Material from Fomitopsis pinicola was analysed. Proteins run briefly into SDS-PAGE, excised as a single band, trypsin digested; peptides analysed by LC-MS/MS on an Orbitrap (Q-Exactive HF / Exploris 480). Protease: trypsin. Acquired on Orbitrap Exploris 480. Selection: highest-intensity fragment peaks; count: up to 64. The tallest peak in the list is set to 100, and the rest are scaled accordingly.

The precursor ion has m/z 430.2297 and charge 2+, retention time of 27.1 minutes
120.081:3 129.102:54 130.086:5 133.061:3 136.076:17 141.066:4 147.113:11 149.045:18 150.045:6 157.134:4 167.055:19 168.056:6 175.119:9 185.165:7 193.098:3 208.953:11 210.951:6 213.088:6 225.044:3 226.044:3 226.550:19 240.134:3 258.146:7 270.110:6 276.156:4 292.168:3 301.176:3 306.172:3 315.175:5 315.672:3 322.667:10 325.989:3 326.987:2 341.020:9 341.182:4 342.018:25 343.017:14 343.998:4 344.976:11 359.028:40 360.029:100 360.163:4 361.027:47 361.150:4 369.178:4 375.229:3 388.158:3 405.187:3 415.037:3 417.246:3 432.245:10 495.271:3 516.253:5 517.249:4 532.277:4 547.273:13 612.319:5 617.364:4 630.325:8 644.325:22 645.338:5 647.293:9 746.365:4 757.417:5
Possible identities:
1. LVDDLER: 90%
Elemental formula: C36H62N10O14
Calculated mass: 858.4447 Da
Bond coverage: 5 of 6
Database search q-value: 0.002
Protein match: Protein transport protein SEC31 (FOMPIDRAFT_1021433, S8ESB8)
Measured neutral mass: 858.445 Da
Fragment annotation: y1 175.119, y3 417.246, y4 532.277, y5 647.293, y6 746.365, a2 185.165